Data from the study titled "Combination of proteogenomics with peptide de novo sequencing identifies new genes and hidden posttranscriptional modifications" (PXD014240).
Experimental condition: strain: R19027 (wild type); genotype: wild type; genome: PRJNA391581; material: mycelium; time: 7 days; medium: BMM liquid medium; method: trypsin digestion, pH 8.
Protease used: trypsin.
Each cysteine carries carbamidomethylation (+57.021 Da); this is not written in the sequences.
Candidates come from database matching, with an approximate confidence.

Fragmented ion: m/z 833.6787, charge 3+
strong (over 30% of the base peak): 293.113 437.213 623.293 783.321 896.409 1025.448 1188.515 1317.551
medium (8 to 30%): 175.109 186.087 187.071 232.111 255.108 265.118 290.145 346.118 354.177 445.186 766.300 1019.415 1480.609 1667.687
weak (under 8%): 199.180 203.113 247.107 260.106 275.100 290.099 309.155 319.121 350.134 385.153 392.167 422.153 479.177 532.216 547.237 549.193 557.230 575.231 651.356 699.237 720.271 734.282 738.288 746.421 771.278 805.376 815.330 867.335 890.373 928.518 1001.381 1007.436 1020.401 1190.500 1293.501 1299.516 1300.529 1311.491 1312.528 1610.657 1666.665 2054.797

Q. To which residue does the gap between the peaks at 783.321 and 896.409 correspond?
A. The residue mass of leucine or isoleucine (L/I) is 113.084, which matches the gap of 113.088.

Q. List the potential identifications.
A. GQCVSSDVGEYEYELCWFDR (prob. 99%)

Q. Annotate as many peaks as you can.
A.
* 290.15 = y2
* 437.21 = y3
* 623.29 = y4
* 783.32 = y5
* 392.17 = y5²⁺
* 896.41 = y6
* 1025.45 = y7
* 1188.52 = y8
* 1317.55 = y9
* 1480.61 = y10
* 1666.67 = y12
* 186.09 = b2
* 346.12 = b3
* 445.19 = b4
* 532.22 = b5
* 734.28 = b7
* 890.37 = b9
* 1019.42 = b10
* 766.30 = y5-NH3
* 1007.44 = y7-H2O
* 1300.53 = y9-NH3
* 815.33 = b8-H2O
* 1293.50 = b12-H2O
* 187.07 = int(GE)
* 232.11 = int(CV-CO)
* 260.11 = int(CV)
* 265.12 = int(EY-CO)
* 275.10 = int(EY-H2O)
* 290.10 = int(SSD)
* 293.11 = int(EY)
* 350.13 = int(GEY)
* 422.15 = int(EYE)
* 479.18 = int(GEYE)

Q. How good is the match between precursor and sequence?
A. Referenced to the computed m/z of 833.6791, the error is -0.5 ppm.

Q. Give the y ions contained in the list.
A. y2, y3, y4, y5, y6, y7, y8, y9, y10 and y12.